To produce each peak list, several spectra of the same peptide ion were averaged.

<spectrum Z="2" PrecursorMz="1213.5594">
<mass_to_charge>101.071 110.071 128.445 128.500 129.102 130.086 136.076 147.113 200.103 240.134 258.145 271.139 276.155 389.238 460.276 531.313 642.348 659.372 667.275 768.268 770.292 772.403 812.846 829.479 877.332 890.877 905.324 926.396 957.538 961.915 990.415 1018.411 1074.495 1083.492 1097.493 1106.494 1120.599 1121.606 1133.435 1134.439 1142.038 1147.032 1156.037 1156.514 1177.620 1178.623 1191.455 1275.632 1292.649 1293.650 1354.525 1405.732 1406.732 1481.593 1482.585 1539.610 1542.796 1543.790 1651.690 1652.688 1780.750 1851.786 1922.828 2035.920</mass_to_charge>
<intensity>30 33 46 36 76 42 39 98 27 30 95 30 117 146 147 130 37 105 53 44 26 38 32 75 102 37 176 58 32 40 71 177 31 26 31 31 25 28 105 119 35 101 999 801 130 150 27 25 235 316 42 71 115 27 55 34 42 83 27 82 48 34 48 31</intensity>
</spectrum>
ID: YC[+57.0215]DSVVC[+57.0215]HIN[+0.9840]GYQGIQAALEK
Estimated confidence: strong
Modifications: carbamidomethylation on C2, carbamidomethylation on C7 and deamidation on N10
Elemental formula: C104H160N28O35S2
Calculated mass: 2425.1042 Da
Cleavages seen: 13 of 20
From protein: NADH-quinone oxidoreductase subunit E (nuoE, P0AFD1)
Residues: 91-111
Stretches of unproven order: Y1-C7, G14-I15
Annotated peaks: 147.11 -> y1+, 276.16 -> y2+, 389.24 -> y3+, 460.28 -> y4+, 531.31 -> y5+, 659.37 -> y6+, 829.48 -> y8+, 957.54 -> y9+, 1120.60 -> y10+, 1177.62 -> y11+, 1292.65 -> y12+, 1405.73 -> y13+, 1542.80 -> y14+, 129.10 -> y1-H2O+, 130.09 -> y1-NH3+, 258.15 -> y2-H2O+, 642.35 -> y6-NH3+, 1275.63 -> y12-NH3+, 271.14 -> internal-QAA, 101.07 -> immonium Q, 110.07 -> immonium H, 136.08 -> immonium Y, 1121.61 -> y10+ iso1, 1178.62 -> y11+ iso1, 1293.65 -> y12+ iso1, 1406.73 -> y13+ iso1

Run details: This one is from Escherichia coli. Fragmentation was done with HCD.